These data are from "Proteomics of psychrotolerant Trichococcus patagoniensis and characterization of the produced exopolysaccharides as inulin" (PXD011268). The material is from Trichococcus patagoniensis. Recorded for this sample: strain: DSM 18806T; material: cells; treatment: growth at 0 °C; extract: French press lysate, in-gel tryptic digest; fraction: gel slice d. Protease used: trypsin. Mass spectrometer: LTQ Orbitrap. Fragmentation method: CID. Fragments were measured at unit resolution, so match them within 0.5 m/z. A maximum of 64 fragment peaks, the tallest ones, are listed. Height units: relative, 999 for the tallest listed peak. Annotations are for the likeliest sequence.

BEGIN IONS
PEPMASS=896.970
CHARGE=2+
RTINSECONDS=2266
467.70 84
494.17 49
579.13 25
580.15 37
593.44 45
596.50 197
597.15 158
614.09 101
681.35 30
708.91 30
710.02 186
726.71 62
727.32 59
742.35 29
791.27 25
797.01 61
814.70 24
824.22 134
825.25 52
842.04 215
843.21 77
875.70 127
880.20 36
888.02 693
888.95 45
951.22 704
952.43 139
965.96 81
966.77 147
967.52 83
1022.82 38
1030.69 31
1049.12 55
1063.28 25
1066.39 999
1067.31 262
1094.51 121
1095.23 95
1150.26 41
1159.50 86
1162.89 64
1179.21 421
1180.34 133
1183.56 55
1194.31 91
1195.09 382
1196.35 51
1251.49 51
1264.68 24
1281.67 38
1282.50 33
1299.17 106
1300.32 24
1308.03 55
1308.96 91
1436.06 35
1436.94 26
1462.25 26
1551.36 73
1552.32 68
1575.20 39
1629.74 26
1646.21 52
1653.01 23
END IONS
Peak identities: 494.17 (y4+); 951.22 (y8+); 1066.39 (y9+ +D); 1179.21 (y10+ +I); 1551.36 (y13+ +DQE); 614.09 (b5+); 842.04 (b7+ +ID); 1299.17 (b11+); 1462.25 (b12+ +Y); 597.15 (b5-NH3+); 710.02 (b6-NH3+); 888.02 (precursor-H2O++); 843.21 (b7+ isotope); 1067.31 (y9+ isotope); 1180.34 (y10+ isotope); 1300.32 (b11+ isotope); 1552.32 (y13+ isotope)
Top hit: QLDQEIDPNFVYIAK
Chance of being right: 99%
PTMs: none
Theoretical neutral mass: 1791.9043 Da
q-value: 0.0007
Source protein: 1-acyl-sn-glycerol-3-phosphate acyltransferase (C8U37_10917, A0A2T5IKB8)
Measured neutral mass: 1791.925 Da
Order taken from the database: Q1-L2, D3-E5, P8-V11, I13-K15